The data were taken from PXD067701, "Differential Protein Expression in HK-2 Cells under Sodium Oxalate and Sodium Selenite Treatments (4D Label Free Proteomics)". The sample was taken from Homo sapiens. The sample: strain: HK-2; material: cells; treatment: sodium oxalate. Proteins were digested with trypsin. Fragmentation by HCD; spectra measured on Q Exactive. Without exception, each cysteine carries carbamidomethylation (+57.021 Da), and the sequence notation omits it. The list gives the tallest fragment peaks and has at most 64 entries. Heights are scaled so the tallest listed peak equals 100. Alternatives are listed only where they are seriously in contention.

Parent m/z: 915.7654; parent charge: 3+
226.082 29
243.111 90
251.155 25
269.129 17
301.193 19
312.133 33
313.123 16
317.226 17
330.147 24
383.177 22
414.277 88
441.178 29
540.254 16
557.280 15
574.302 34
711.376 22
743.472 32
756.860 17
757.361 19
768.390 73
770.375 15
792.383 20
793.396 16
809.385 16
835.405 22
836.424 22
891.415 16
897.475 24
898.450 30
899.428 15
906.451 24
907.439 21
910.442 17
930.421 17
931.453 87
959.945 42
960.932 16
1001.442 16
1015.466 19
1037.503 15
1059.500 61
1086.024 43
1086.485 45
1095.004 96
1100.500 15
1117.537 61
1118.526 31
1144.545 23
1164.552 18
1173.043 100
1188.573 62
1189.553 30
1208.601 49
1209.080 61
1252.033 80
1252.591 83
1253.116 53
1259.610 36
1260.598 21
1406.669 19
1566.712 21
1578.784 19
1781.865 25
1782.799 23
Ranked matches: {"NGASAGVAAQHSQCFAAWYGHCPGLK": "99%"}
Backbone bonds with an ion: 19 of 25; Source protein: Pyruvate dehydrogenase E1 component subunit beta, mitochondrial (PDHB, P11177); Position in protein: 148-173; Organism: Homo sapiens; Neutral mass: 2744.274 Da; Peptide ends: one end was not made by the enzyme; Order not fixed by the main ion series: N1-A3, A9-Q10, S12-Q13, G24-K26
Explained peaks:
226.082 29 b3-NH3
243.111 90 b3
251.155 25 ?
269.129 17 ?
301.193 19 ?
312.133 33 b4-H2O
313.123 16 b4-NH3
317.226 17 y3
330.147 24 b4
383.177 22 b5-H2O
414.277 88 y4
441.178 29 b6-NH3
540.254 16 b7-NH3
557.280 15 y5-NH3
574.302 34 y5
711.376 22 y6
743.472 32 ?
756.860 17 ?
757.361 19 ?
768.390 73 y7
770.375 15 ?
792.383 20 ?
793.396 16 ?
809.385 16 b10-H2O
835.405 22 ?
836.424 22 ?
891.415 16 y15++
897.475 24 ?
898.450 30 ?
899.428 15 ?
906.451 24 ?
907.439 21 ?
910.442 17 ?
930.421 17 ?
931.453 87 y8
959.945 42 y16++
960.932 16 ?
1001.442 16 ?
1015.466 19 y17-NH3++
1037.503 15 ?
1059.500 61 y18++
1086.024 43 ?
1086.485 45 b21++
1095.004 96 y19++
1100.500 15 y9-NH3
1117.537 61 y9
1118.526 31 ?
1144.545 23 y20++
1164.552 18 y21-NH3++
1173.043 100 y21++
1188.573 62 y10
1189.553 30 ?
1208.601 49 ?
1209.080 61 ?
1252.033 80 ?
1252.591 83 ?
1253.116 53 ?
1259.610 36 y11
1260.598 21 ?
1406.669 19 y12
1566.712 21 y13
1578.784 19 ?
1781.865 25 ?
1782.799 23 ?